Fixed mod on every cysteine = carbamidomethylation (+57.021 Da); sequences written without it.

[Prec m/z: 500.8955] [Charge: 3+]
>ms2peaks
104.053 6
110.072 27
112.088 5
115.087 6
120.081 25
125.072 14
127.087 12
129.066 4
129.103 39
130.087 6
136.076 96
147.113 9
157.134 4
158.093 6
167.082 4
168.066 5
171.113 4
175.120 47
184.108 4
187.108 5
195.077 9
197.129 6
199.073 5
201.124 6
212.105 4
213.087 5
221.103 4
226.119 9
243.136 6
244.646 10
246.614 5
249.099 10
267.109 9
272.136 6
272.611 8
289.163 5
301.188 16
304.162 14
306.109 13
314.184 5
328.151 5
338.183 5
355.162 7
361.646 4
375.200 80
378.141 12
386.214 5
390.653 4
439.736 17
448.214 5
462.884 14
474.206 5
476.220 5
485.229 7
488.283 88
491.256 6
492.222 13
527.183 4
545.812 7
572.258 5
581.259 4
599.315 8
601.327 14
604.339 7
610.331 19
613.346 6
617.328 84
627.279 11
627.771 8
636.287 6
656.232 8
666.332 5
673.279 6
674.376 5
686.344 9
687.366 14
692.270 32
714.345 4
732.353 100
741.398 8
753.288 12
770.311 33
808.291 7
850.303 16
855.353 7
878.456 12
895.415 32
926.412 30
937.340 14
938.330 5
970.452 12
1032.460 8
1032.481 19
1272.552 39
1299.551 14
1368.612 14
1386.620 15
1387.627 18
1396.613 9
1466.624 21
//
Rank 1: NPQEHYN(deam)ELAER [99%]
Precursor mass error: +0.4 ppm
Intensity explained: 57%
Backbone bonds with an ion: 11 of 11
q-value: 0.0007
Neutral mass: 1499.665 Da
Residues the ladder does not order: none
Peak identities: Imm-H at 110.072, Imm-R-NH3 at 112.088, Imm-Y at 136.076, y1-NH3 at 158.093, y1 at 175.120, a2 at 184.108, b2-NH3 at 195.077, b2 at 212.105, int PQ at 226.119, int EL at 243.136, y4²⁺ at 244.646, int EH-H2O at 249.099, int EH at 267.109, y2 at 304.162, int PQE at 355.162, y3 at 375.200, y7²⁺ at 448.214, y11³⁺ at 462.884, y4 at 488.283, int PQEH at 492.222, y9-H2O²⁺ at 572.258, y9²⁺ at 581.259, y5-H2O at 599.315, y5 at 617.328, y10-H2O²⁺ at 636.287, y6-H2O at 714.345, y6 at 732.353, int PQEHYN(deam) at 770.311, y7 at 895.415, y8 at 1032.481, y10-NH3 at 1272.552, y11-H2O at 1368.612, y11 at 1386.620, y11 M+1 at 1387.627

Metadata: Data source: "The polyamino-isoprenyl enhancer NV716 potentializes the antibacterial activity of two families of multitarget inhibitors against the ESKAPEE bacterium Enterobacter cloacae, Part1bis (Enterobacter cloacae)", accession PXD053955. Biological source: Enterobacter cloacae. The sample: strain: ATCC 23355; material: cell lysate; extract: streptavidin enrichment of click-labelled proteins. The proteins were cleaved with trypsin. Run on Q Exactive Plus. Fragment peaks have been charge-reduced to 1+ wherever their charge could be determined.